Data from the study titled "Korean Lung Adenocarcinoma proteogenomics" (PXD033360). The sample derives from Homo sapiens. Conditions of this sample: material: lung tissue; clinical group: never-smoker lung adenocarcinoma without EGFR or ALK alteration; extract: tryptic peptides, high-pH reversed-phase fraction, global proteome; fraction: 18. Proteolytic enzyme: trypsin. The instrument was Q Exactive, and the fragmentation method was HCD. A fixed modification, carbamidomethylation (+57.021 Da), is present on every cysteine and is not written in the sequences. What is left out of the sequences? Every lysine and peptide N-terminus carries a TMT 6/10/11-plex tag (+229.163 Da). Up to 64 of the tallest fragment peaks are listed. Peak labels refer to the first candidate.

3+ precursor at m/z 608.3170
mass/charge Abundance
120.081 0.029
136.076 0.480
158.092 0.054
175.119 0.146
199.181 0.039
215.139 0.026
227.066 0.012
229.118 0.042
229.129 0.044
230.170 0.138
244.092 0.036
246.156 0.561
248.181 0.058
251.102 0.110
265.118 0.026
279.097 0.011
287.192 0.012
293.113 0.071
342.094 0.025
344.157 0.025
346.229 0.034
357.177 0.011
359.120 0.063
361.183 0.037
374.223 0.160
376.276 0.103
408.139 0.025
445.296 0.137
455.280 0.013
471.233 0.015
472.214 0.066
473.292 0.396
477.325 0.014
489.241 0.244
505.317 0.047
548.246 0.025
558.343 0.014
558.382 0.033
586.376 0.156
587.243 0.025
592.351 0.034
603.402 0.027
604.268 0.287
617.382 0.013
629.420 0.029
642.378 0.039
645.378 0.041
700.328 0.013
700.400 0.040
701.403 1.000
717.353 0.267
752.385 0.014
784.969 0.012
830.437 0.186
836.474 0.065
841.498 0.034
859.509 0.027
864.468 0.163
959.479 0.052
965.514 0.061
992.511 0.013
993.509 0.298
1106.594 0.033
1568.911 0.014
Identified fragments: y1 +R (175.119), y2 +A (246.156), y3 +D (361.183), y4 +Q (489.241), y5 +D (604.268), y6 +I (717.353), y7 +L (830.437), y8 +E (959.479), b1 +G (287.192), b2 +S (374.223), b3 +V (473.292), b4 +I (586.376), b5 +D (701.403), b6 +Y (864.468), b7 +E (993.509), b8 +L (1106.594), y1-NH3 (158.092), y2-NH3 (229.129), y3-NH3 (344.157), y4-H2O (471.233), y4-NH3 (472.214), y5-NH3 (587.243), y6-NH3 (700.328), b3-H2O (455.280), a2 (346.229), a3 (445.296), a4 (558.382), a6 (836.474), a7 (965.514), int. ID (229.118), int. DQ (244.092), int. DY-CO (251.102), int. YE-CO (265.118), int. DY (279.097), int. YE (293.113), int. IDQ (357.177), int. DQD (359.120), int. DYE (408.139), imm Y (136.076), intact tag (230.170)
Sequence: GSVIDYELIDQDAR [99%]
Modified residues: only the fixed ones; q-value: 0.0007; Protein: Annexin A2 (ANXA2, P07355); Taxon: Homo sapiens; Specificity: one end was not made by the enzyme; Stretches of unproven order: none